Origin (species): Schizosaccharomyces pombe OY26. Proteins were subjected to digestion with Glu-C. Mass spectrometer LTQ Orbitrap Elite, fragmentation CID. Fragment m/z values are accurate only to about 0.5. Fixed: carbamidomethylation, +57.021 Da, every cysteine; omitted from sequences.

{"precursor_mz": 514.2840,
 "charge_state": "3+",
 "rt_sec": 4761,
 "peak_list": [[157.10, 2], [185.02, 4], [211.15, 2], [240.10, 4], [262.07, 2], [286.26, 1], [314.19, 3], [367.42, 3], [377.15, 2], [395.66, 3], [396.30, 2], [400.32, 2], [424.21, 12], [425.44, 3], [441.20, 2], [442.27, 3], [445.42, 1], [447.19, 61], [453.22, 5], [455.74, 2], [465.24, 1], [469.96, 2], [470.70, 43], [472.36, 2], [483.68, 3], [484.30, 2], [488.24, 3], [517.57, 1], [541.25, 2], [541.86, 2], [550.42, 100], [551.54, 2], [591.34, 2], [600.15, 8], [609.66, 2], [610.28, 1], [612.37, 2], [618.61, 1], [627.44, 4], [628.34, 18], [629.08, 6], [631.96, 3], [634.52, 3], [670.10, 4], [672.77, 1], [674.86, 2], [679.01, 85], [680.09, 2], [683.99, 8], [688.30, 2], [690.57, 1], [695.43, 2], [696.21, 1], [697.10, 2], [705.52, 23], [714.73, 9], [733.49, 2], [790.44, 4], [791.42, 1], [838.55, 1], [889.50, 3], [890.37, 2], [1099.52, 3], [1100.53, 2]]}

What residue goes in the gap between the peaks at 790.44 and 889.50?
Gap 99.06: valine (V), residue mass 99.07.

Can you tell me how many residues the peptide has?
A total of 14 residues.

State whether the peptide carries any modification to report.
Modifications to report: none.

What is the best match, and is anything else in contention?
LATGVPIVYHLDKD 0.99

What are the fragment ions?
y2 at 262.07, y5 at 627.44, y5++ at 314.19, y6 at 790.44, y6++ at 395.66, y7 at 889.50, y9 at 1099.52, y9++ at 550.42, y10++ at 600.15, y11++ at 628.34, y12++ at 679.01, y13++ at 714.73, b2 at 185.02, b5 at 442.27, y12-H2O+++ at 447.19, y13-H2O++ at 705.52, b5-H2O at 424.21, b7-H2O at 634.52, b13-H2O++ at 695.43, y6 13C at 791.42, y7 13C at 890.37, y9 13C at 1100.53